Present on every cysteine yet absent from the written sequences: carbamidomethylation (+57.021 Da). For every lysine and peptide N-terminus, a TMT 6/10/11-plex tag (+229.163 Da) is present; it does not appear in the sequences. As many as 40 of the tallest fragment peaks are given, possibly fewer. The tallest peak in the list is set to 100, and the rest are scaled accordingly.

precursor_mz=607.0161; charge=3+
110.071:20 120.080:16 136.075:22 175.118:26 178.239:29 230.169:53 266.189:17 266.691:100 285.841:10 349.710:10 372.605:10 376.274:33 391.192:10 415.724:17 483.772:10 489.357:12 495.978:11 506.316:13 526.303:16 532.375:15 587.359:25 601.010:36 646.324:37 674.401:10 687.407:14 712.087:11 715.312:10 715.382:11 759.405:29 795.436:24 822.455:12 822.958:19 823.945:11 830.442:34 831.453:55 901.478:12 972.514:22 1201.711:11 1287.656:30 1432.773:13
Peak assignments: 175.118: y1; 532.375: y2; 266.691: y2++; 587.359: y9++; 646.324: b4; 759.405: b5; 830.442: b6; 901.478: b7; 972.514: b8; 1287.656: b11; 822.958: b12++; 601.010: p-H2O+++; 230.169: cleaved tag
Best candidate: SEAELAAALSDKR (confidence 99%)
Modified residues: only the fixed ones
Molecular formula: C72[13C]8H137N19[15N]2O26
Theoretical neutral mass: 1818.0253 Da
Error: +0.7 ppm
Intensity explained: 50%
Cleavages seen: 7 of 12
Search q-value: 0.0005
Protein: Lamin B2 (LMNB2, A0ABI7YKX7)
Protein positions: 171-183
Organism: Felis catus
Observed mass: 1818.026 Da

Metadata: The sample was taken from Felis catus. Proteins were proteolysed with trypsin. The instrument used was Orbitrap Fusion Lumos.